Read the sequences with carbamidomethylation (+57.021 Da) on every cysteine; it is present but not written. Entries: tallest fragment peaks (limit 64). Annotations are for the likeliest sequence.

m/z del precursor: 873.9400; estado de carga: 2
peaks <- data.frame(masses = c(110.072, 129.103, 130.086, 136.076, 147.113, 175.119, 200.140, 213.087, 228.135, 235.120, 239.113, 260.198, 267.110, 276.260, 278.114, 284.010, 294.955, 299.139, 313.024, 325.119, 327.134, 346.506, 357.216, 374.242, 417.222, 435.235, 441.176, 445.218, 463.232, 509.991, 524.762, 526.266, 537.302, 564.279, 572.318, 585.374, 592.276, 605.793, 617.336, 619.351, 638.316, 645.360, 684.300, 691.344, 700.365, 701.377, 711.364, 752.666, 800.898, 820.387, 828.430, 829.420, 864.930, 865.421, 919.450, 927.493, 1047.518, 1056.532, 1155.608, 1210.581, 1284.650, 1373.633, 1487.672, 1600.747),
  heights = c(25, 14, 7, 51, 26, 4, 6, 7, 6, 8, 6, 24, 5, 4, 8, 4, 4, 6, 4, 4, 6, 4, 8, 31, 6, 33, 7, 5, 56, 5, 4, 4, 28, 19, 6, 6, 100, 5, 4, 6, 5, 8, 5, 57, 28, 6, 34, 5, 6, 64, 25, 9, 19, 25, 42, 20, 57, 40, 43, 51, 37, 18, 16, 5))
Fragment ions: y1 = 147.113 | y2 = 260.198 | y3 = 374.242 | y4 = 537.302 | y5 = 700.365 | y6 = 828.430 | y7 = 927.493 | y8 = 1056.532 | y9 = 1155.608 | y10 = 1284.650 | y11++ = 711.364 | b4 = 463.232 | b5 = 592.276 | b6 = 691.344 | b7 = 820.387 | b8 = 919.450 | b9 = 1047.518 | b10 = 1210.581 | b10++ = 605.793 | b11 = 1373.633 | b12 = 1487.672 | b13 = 1600.747 | b13++ = 800.898 | y1-H2O = 129.103 | y1-NH3 = 130.086 | y3-NH3 = 357.216 | b4-H2O = 445.218 | a4 = 435.235 | a5 = 564.279 | precursor-H2O++ = 864.930 | precursor-NH3++ = 865.421 | int. VQ-CO = 200.140 | int. VQ = 228.135 | int. TH = 239.113 | int. HE = 267.110 | int. YN = 278.114 | int. YY-CO = 299.139 | int. YY = 327.134 | int. YYN = 441.176 | immonium H = 110.072 | immonium Y = 136.076
Peptide matches:
1. [Gln->pyro-Glu]-QLTHEVEVQYYNIK (prob. 99%)
PTMs: cyclisation to pyroglutamate on the N-terminus
Formula: C80H119N19O25
Calculated mass: 1745.8625 Da
Mass error: +1.7 ppm
Explained intensity: 90%
Precursor neutral mass: 1745.865 Da

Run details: The sample was sourced from Homo sapiens. Method used for fragmentation: HCD.